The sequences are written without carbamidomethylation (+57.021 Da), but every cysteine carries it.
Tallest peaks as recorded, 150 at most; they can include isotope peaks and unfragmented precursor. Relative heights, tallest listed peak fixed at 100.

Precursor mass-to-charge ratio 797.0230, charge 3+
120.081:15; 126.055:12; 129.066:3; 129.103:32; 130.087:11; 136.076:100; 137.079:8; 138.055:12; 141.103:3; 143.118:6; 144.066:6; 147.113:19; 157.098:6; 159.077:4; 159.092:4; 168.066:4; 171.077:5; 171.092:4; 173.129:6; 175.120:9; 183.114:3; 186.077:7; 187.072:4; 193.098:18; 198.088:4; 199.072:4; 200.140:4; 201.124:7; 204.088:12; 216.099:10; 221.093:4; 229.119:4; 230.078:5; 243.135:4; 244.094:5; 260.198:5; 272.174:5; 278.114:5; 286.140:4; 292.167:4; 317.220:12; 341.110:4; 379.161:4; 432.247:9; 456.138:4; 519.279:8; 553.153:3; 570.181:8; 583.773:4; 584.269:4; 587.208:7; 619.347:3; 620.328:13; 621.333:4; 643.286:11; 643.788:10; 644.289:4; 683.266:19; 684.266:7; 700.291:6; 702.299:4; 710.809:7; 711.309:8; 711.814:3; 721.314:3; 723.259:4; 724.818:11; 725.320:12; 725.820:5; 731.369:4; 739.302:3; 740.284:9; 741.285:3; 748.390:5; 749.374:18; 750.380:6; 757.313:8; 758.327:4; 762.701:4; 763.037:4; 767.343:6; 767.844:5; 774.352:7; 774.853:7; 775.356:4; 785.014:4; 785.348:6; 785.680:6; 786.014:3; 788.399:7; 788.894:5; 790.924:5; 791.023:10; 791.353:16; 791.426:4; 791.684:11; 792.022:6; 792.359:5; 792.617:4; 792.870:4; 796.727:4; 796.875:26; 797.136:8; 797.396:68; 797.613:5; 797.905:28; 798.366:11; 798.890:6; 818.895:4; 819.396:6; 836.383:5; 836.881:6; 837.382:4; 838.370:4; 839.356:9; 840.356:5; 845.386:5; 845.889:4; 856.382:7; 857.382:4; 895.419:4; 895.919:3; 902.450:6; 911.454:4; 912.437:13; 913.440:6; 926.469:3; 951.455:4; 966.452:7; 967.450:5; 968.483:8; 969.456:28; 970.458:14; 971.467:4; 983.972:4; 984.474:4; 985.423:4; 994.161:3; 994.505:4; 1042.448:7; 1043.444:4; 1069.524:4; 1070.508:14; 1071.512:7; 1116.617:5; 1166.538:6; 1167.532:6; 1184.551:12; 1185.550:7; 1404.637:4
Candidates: {"QDNDNIGVEGYNTGYETSN[Deamidated]GIK": 0.99}
PTMs: deamidation on N19; Chemical formula: C99H149N27O42; Monoisotopic mass: 2388.0353 Da; Bonds covered: 18 of 21; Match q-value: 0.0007; Organism: Bombyx mori; Precursor neutral mass: 2388.047 Da
Ions assigned: 147.113 is y1, 260.198 is y2, 317.220 is y3, 432.247 is y4, 519.279 is y5, 620.328 is y6, 749.374 is y7, 912.437 is y8, 969.456 is y9, 1070.508 is y10, 1184.551 is y11, 1404.637 is y13, 767.343 is y14^2+, 845.386 is y16^2+, 244.094 is b2, 587.208 is b5, 700.291 is b6, 757.313 is b7, 856.382 is b8, 985.423 is b9, 1042.448 is b10, 129.103 is y1-H2O, 130.087 is y1-NH3, 1166.538 is y11-H2O, 1167.532 is y11-NH3, 583.773 is y11-H2O^2+, 584.269 is y11-NH3^2+, 836.383 is y16-H2O^2+, 836.881 is y16-NH3^2+, 341.110 is b3-NH3, 456.138 is b4-NH3, 570.181 is b5-NH3, 683.266 is b6-NH3, 739.302 is b7-H2O, 740.284 is b7-NH3, 838.370 is b8-H2O, 839.356 is b8-NH3, 216.099 is a2, 791.023 is prec-H2O^3+, 791.353 is prec-NH3^3+, 157.098 is GV internal, 159.077 is TG internal, 187.072 is EG internal, 193.098 is GY-CO internal, 201.124 is VE-CO internal, 221.093 is GY internal, 229.119 is VE internal, 230.078 is DN internal, 278.114 is YN internal, 286.140 is GVE internal, 379.161 is YNT internal, 136.076 is immonium Y, 137.079 is immonium Y 13C, 621.333 is y6 13C, 684.266 is b6-NH3 13C, 741.285 is b7-NH3 13C, 750.380 is y7 13C, 767.844 is y14^2+ 13C, 791.684 is prec-NH3^3+ 13C, 792.022 is prec-NH3^3+ 13C2, 792.359 is prec-NH3^3+ 13C3, 837.382 is y16-NH3^2+ 13C, 840.356 is b8-NH3 13C, 845.889 is y16^2+ 13C, 857.382 is b8 13C, 913.440 is y8 13C, 970.458 is y9 13C, 971.467 is y9 13C2, 1043.444 is b10 13C, 1071.512 is y10 13C, 1185.550 is y11 13C

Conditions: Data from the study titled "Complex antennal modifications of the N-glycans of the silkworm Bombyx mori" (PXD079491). Sample species: Bombyx mori. Experimental condition: extract: HILIC glycopeptide enrichment, trypsin in-solution digest. The peptides come from proteins digested with trypsin. Instrument: Q Exactive HF, HCD.